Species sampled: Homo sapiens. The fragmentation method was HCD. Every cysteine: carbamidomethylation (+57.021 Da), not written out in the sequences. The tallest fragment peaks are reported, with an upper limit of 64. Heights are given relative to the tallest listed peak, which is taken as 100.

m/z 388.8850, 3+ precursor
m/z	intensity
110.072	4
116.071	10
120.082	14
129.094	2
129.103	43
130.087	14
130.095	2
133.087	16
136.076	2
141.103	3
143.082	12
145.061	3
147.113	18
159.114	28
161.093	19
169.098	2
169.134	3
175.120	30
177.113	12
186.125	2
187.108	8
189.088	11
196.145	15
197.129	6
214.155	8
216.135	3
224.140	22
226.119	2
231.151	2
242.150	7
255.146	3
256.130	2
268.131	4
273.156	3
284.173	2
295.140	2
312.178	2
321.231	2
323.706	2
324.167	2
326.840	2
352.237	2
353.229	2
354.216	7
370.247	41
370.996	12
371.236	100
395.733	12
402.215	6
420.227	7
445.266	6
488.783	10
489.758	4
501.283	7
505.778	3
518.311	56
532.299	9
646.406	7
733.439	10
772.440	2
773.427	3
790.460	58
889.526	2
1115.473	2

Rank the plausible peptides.
TSSVGSKFPVR (0.99)

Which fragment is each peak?
120.082: F immonium, 145.061: internal GS, 159.114: internal SV-CO, 161.093: a2, 169.098: internal SV-H2O, 169.134: internal PV-CO, 175.120: y1, 186.125: y3++, 187.108: internal SV, 189.088: b2, 197.129: internal PV, 216.135: internal SK, 255.146: internal GSK-H2O, 273.156: internal GSK, 323.706: y5++, 353.229: y3-H2O, 354.216: y3-NH3, 395.733: y7++, 420.227: internal GSKF, 445.266: y8++, 488.783: y9++, 501.283: y4-NH3, 518.311: y4, 532.299: y10++, 646.406: y5, 733.439: y6, 773.427: y7-NH3, 790.460: y7, 889.526: y8

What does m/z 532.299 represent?
The m/z 532.299 peak is y10++, meaning the last 10 residues (SSVGSKFPVR), charge 2+.

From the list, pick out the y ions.
y1, y3, y4, y5, y6, y7, y8, y9 and y10.